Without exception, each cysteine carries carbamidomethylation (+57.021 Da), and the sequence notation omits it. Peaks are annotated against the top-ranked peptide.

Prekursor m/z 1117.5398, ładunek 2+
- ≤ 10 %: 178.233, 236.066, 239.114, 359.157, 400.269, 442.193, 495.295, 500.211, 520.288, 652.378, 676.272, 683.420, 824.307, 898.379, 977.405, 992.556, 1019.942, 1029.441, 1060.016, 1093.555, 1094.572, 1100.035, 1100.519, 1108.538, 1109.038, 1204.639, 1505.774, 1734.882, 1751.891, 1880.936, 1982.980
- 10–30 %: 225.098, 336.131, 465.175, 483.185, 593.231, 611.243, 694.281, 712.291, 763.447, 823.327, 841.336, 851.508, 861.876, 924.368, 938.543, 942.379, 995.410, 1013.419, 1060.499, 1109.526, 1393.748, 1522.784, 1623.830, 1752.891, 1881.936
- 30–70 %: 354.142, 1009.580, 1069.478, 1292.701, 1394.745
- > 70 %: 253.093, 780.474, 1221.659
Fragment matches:
* 400.269 = y(3) +RPK
* 683.420 = y(6) +PSV
* 780.474 = y(7) +P
* 851.508 = y(8) +A
* 938.543 = y(9) +S
* 1009.580 = y(10) +A
* 1221.659 = y(12) +PD
* 1292.701 = y(13) +A
* 1393.748 = y(14) +T
* 1522.784 = y(15) +E
* 1623.830 = y(16) +T
* 1751.891 = y(17) +Q
* 1880.936 = y(18) +E
* 1060.016 = y(20)^2+ +HT
* 253.093 = b(2) +DH
* 354.142 = b(3) +T
* 483.185 = b(4) +E
* 611.243 = b(5) +Q
* 712.291 = b(6) +T
* 841.336 = b(7) +E
* 942.379 = b(8) +T
* 1013.419 = b(9) +A
* 763.447 = y(7)-NH3
* 992.556 = y(10)-NH3
* 1204.639 = y(12)-NH3
* 1505.774 = y(15)-NH3
* 1734.882 = y(17)-NH3
* 336.131 = b(3)-H2O
* 465.175 = b(4)-H2O
* 593.231 = b(5)-H2O
* 694.281 = b(6)-H2O
* 823.327 = b(7)-H2O
* 824.307 = b(7)-NH3
* 924.368 = b(8)-H2O
* 995.410 = b(9)-H2O
* 225.098 = a(2)
* 1108.538 = precursor-H2O^2+
* 239.114 = HT internal
* 359.157 = TEQ internal
* 442.193 = PDASA internal
* 1109.038 = precursor-H2O^2+ iso1
* 1394.745 = y(14) iso1
* 1752.891 = y(17) iso1
* 1881.936 = y(18) iso1
Peptide: DHTEQTETAPDASAPPSVRPK (confident)
Molecular formula: C93H148N28O36; Calculated monoisotopic mass: 2233.0611 Da; Intensity explained: 83%; Bond coverage: 15 of 20; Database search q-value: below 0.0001; From protein: (E3-independent) E2 ubiquitin-conjugating enzyme UBE2O (Ube2o, Q6ZPJ3); Protein positions: 1211-1231; Residues the ladder does not order: P10-D11, P16-V18, R19-K21

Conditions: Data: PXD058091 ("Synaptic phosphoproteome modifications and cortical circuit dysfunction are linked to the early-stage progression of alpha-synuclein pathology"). The sample comes from Mus musculus. Sample details: strain: C57; material: sensorimotor cortex homogenate; treatment: alpha-synuclein preformed fibrils; time: 3 months post-injection; extract: phosphopeptide enrichment (PolyMAC). The protease here was trypsin. Instrument = Orbitrap Fusion Lumos; fragmentation = HCD.